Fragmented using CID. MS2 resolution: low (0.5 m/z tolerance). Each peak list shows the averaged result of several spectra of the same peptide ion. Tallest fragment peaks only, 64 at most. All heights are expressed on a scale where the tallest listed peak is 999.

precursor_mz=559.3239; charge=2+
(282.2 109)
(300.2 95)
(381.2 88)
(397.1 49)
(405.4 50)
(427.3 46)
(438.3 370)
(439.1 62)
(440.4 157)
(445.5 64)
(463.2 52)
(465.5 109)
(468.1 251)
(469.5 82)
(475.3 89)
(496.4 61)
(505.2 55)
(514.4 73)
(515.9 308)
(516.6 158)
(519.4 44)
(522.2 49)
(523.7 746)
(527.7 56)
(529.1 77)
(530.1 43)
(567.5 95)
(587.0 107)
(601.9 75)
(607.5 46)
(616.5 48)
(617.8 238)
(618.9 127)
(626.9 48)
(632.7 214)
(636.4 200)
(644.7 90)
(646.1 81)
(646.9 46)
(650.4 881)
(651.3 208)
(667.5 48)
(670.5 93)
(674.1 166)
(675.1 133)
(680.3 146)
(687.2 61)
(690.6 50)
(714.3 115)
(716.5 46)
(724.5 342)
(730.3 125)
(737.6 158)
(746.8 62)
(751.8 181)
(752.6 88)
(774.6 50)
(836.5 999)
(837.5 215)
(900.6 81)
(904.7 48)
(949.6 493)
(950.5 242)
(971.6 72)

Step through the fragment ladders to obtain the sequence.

With a charge of 2+, the precursor at m/z 559.3239 amounts to 1116.633 Da as a neutral molecule.

The y series is read from the C-terminus and starts from water plus a proton (19.018):
y? 381.2: +362.2 = a stretch of undetermined residues
y? 438.3: +57.1 = G
y? 650.4: +212.1 = a mass that would fit D + P, or L/I + V
y? 836.5: +186.1 = W
y? 949.6: +113.1 = L/I
From: last y ion; to: whole peptide (MH+); difference: 168.0 = a mass that would fit A + P

b series, read from the N-terminus, starting from a proton (1.007):
b? 282.2: +281.2 = a stretch of undetermined residues
b? 567.5: +285.3 = a mass that would fit E + R, or V + W
b? 680.3: +112.8 = L/I
b? 737.6: +57.3 = G
b? 900.6: +163.0 = Y
b? 971.6: +71.0 = A
Taking water and the last b ion from MH+ leaves 128.0 = K/Q

From b 567.5, y 650.4 and the neutral mass: 99.3 = V

Sequence with mass gaps: [168.0 Da]LWVLGYA(K/Q). Mass does not tell L from I, so L stands for either.

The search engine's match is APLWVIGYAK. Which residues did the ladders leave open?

AP weighs 168.090, for the gap of 168.0.
Calculated mass 1116.633 Da; observed 1116.633 Da.

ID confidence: 99%
Explained peaks:
282.2  b3
381.2  y3
438.3  y4
439.1  y4 M+1
475.3  y8²⁺
523.7  y9²⁺
567.5  b5
650.4  y6
651.3  y6 M+1
680.3  b6
737.6  b7
836.5  y7
837.5  y7 M+1
900.6  b8
949.6  y8
950.5  y8 M+1
971.6  b9